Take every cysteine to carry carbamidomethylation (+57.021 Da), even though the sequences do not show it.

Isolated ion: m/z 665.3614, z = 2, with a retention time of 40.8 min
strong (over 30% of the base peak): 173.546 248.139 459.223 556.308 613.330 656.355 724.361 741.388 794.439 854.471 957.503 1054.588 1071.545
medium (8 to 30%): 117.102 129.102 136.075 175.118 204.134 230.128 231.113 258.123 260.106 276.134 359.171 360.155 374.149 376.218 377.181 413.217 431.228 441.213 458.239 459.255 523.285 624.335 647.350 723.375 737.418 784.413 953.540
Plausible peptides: {"QFTVIQGPPGTGK": "confident, 99%"}
PTMs: none; Chemical formula: C60H96N16O18; Share of listed intensity explained: 62%; Backbone bonds with an ion: 8 of 12; Protein's organism: Mus musculus; Order taken from the database: Q1-F2, P9-T11, G12-K13
Identified fragments: y1-H2O (129.102) | y2 (204.134) | a2 (248.139) | b2-H2O (258.123) | b2 (276.134) | b3-H2O (359.171) | b3-NH3 (360.155) | b3 (377.181) | b4-H2O (458.239) | b4-NH3 (459.223) | y5 (459.255) | y6 (556.308) | y7 (613.330) | precursor-H2O²⁺ (656.355) | y8-H2O (723.375) | y8-NH3 (724.361) | y8 (741.388) | y9 (854.471) | y10 (953.540) | y11 (1054.588)

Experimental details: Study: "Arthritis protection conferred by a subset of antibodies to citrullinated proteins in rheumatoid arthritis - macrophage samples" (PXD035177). Origin (species): Mus musculus. Sample conditions: material: macrophage protein extract; treatment: LPS stimulation overnight; dose: 500 ng/ml LPS; extract: immunoprecipitation with biotinylated monoclonal antibody. The digestion used trypsin. Setup: Orbitrap Fusion Lumos, HCD.